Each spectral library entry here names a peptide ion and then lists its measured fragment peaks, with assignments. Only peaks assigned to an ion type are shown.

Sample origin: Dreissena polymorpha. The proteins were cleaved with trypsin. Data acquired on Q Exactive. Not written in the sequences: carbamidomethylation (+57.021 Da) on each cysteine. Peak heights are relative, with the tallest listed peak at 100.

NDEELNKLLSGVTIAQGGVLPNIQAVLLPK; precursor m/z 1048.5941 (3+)
```text
228.134,7 [int. LN]
230.078,15 [b2]
240.135,6 [int. LSG-18]
244.166,48 [y2]
258.145,7 [int. LSG]
325.188,16 [int. LPN]
345.178,6 [int. SGVT]
357.250,13 [y3]
359.121,12 [b3]
453.244,20 [int. PNIQ]
470.339,11 [y4]
488.162,21 [b4]
524.280,16 [int. PNIQA]
546.841,10 [y10^2+]
569.403,7 [y5]
598.301,6 [b11-18^2+]
601.246,12 [b5]
603.388,7 [y11^2+]
607.316,10 [b11^2+]
623.353,29 [int. PNIQAV]
640.437,7 [y6]
698.367,19 [b13-18^2+]
707.369,14 [b13^2+]
715.291,7 [b6]
768.493,8 [y7]
938.468,9 [b8-18]
939.447,10 [b8-17]
956.469,29 [b8]
1052.534,8 [b9-17]
1069.553,35 [b9]
1092.679,100 [y10]
1156.592,12 [b10]
1205.767,38 [y11]
1213.614,13 [b11]
1304.822,8 [y12]
1312.679,10 [b12]
1361.864,14 [y13]
1395.722,15 [b13-18]
1413.720,12 [b13]
1418.872,25 [y14]
1529.895,6 [y15-17]
1597.840,6 [b15]
1617.953,8 [y16]
1618.967,9 [y16 M+1]
```
Chance of being right: 0.99